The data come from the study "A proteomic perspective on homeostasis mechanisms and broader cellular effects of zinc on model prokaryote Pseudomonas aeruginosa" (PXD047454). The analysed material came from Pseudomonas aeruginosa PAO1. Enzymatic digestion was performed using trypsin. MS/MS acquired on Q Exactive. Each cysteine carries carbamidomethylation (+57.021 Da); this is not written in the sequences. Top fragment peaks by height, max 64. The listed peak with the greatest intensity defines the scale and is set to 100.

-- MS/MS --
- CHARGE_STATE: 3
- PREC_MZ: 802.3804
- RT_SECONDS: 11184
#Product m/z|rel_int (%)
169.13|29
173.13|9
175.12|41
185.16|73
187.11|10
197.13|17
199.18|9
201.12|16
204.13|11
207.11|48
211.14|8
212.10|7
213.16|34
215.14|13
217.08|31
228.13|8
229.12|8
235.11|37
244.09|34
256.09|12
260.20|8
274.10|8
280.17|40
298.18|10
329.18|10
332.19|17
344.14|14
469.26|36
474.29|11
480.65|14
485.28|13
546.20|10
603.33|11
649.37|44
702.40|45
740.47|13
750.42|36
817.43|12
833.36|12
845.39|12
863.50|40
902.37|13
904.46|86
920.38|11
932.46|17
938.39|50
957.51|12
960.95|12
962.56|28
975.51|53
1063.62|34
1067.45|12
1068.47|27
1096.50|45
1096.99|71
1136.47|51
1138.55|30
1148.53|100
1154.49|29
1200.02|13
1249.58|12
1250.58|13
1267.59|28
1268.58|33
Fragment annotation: 260.20: y2; 474.29: y4; 603.33: y5; 702.40: y6; 817.43: y7; 904.46: y8; 975.51: y9; 1138.55: y10; 235.11: b2; 1067.45: b9; 1154.49: b10; 1267.59: b11; 1136.47: b10-H2O; 1249.58: b11-H2O; 207.11: a2; 256.09: internal ASD-H2O; 274.10: internal ASD; 344.14: internal DVE; 1250.58: b11-H2O isotope; 1268.58: b11 isotope
Proposed peptides:
1. YAFTDHFNASLYASDVEDVLK (almost certain, 99%)
Formula: C110H157N25O36 | Monoisotopic mass: 2404.1223 Da | Error: -1.2 ppm | Share of listed intensity explained: 33% | Bonds covered: 11 of 20 | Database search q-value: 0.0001 | Taxon: Pseudomonas aeruginosa | Precursor neutral mass: 2404.119 Da
Probable co-eluting peptide: SEVANDNHAPIPVTVLTGFLGAGK [z=3] - 204.13: y2; 217.08: b2; 332.19: y4; 649.37: y7; 750.42: y8; 938.39: b9; 962.56: y10; 1063.62: y11; 1148.53: b11